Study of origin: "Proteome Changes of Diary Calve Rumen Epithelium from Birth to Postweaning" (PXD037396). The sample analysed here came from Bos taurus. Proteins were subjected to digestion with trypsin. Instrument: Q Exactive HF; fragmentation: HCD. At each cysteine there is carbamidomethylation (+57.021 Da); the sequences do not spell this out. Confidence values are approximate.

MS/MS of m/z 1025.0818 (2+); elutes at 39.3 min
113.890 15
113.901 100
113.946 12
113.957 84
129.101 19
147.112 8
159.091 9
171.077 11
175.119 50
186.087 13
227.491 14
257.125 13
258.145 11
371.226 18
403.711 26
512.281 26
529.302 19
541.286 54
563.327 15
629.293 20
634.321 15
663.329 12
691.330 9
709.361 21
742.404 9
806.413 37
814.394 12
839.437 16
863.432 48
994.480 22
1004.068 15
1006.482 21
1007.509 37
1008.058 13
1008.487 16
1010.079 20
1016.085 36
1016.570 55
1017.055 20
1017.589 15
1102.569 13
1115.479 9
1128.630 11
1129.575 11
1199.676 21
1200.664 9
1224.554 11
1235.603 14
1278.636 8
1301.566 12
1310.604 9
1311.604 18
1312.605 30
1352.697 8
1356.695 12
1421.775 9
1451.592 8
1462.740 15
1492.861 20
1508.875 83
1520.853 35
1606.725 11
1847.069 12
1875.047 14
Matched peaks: y1 +R = 175.119; y5 = 529.302; y11 = 1128.630; y12 +A = 1199.676; y15 +PLV = 1508.875; b2 +GQ = 186.087; b3 +A = 257.125; b6 +AGR = 541.286; b15 = 1421.775; b16 +V = 1520.853; b20 = 1875.047; y5-NH3 = 512.281; y19-NH3 = 1847.069; a16 = 1492.861; precursor-H2O++ = 1016.085; precursor-NH3++ = 1016.570; internal-VAS = 258.145
Candidates, best first:
1. GQAAGRPLVASVSLNVPASVR (fairly high)
Mods: none | Monoisotopic mass: 2048.1491 Da | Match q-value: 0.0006 | Taxon: Bos taurus | Precursor neutral mass: 2048.149 Da | Order not shown by the fragments: G1-Q2, A4-R6, P7-V9, S11-N15, P17-V20